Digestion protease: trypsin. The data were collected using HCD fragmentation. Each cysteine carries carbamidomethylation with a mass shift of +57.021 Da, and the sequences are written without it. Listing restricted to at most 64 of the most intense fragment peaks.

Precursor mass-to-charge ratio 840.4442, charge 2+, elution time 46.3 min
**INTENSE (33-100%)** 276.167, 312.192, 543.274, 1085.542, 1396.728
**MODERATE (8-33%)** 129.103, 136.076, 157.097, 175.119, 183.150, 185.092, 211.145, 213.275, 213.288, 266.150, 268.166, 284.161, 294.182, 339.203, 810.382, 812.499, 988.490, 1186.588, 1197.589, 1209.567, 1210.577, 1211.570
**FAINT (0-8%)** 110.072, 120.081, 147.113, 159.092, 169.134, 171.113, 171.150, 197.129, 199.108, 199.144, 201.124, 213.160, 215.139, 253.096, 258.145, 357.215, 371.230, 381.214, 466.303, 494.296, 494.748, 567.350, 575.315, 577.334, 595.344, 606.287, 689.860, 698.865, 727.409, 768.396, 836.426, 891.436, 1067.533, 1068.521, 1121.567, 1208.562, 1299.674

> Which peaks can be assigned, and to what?
175.119 (y1 +R), 276.167 (y2 +T), 575.315 (y5 +ALD), 891.436 (y8 +GCV), 988.490 (y9 +P), 494.748 (y9++), 1085.542 (y10 +P), 543.274 (y10++), 1186.588 (y11 +T), 1299.674 (y12 +L), 1396.728 (y13 +P), 698.865 (y13++), 185.092 (b2 +SP), 284.161 (b3 +V), 381.214 (b4 +P), 494.296 (b5 +L), 595.344 (b6 +T), 1067.533 (y10-H2O), 1068.521 (y10-NH3), 689.860 (y13-H2O++), 266.150 (b3-H2O), 577.334 (b6-H2O), 157.097 (a2), 466.303 (a5), 567.350 (a6), 169.134 (internal PV-CO), 171.113 (internal VA), 183.150 (internal PL-CO), 197.129 (internal PV), 199.108 (internal TP), 211.145 (internal PL), 215.139 (internal LT), 294.182 (internal PVP), 312.192 (internal PLT)

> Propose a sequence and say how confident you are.
SPVPLTPPGCVALDTR
Estimated confidence: 99%

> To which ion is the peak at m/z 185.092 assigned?
That peak, m/z 185.092, is b2: the first 2 residues (SP), charge 1+.